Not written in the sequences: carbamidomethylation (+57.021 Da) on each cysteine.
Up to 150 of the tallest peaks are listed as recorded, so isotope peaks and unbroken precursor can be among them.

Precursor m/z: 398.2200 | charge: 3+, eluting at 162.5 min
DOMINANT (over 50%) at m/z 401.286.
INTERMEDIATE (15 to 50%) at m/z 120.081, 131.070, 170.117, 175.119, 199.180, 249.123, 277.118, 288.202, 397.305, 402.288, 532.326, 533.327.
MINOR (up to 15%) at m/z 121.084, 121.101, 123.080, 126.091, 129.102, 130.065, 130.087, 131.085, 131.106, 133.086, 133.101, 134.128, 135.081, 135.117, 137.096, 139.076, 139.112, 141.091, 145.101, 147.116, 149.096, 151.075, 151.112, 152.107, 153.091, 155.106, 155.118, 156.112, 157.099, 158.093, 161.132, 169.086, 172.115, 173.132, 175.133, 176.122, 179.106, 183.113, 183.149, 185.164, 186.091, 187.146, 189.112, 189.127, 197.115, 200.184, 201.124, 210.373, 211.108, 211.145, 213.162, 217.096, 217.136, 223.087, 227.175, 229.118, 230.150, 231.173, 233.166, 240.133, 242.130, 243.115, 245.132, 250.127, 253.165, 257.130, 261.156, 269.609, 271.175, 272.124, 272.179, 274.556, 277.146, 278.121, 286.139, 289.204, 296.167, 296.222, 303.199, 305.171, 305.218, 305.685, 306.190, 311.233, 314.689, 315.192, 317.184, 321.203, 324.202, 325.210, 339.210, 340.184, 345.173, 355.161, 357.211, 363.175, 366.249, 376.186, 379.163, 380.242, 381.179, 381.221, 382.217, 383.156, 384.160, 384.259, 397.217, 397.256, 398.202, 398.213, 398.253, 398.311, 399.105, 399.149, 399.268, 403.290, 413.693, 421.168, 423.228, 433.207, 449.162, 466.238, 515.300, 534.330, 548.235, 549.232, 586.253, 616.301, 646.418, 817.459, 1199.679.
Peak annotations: 175.119 y1+ +R, 288.202 y2+ +I, 401.286 y3+ +L, 532.326 y4+ +M, 817.459 y7+ +GDI, 277.118 b2+ +FE, 376.186 b3+ +V, 433.207 b4+ +G, 548.235 b5+ +D, 158.093 y1-NH3+, 271.175 y2-NH3+, 384.259 y3-NH3+, 515.300 y4-NH3+, 249.123 a2+, 199.180 int(LI-CO), 201.124 int(EV-CO), 211.108 int(EV-H2O), 217.136 int(IM-CO), 227.175 int(LI), 229.118 int(EV), 245.132 int(IM), 272.124 int(VGD), 286.139 int(EVG), 120.081 immonium F, 121.084 immonium F M+1, 176.122 y1+ M+1, 200.184 int(LI-CO) M+1, 250.127 a2+ M+1, 272.179 y2-NH3+ M+1, 278.121 b2+ M+1, 289.204 y2+ M+1, 402.288 y3+ M+1, 403.290 y3+ M+2, 533.327 y4+ M+1, 534.330 y4+ M+2
Putative peptide: FEVGDIMLIR
P(correct): 90%
Chemical formula: C54H89N13O15S
Calculated monoisotopic mass: 1191.6322 Da
Protein: Purine nucleoside phosphorylase (PNP, P00491)
Protein positions: 124-133
Protein's organism: Homo sapiens
Order taken from the database: F1-E2

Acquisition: Sampled organism(s): Homo sapiens. Sample conditions: run type: fraction series; strain: HEK293; material: cells; dose: 250 µg peptide; fraction: 02. Proteins were subjected to digestion with trypsin. The peptide ions were fragmented by HCD.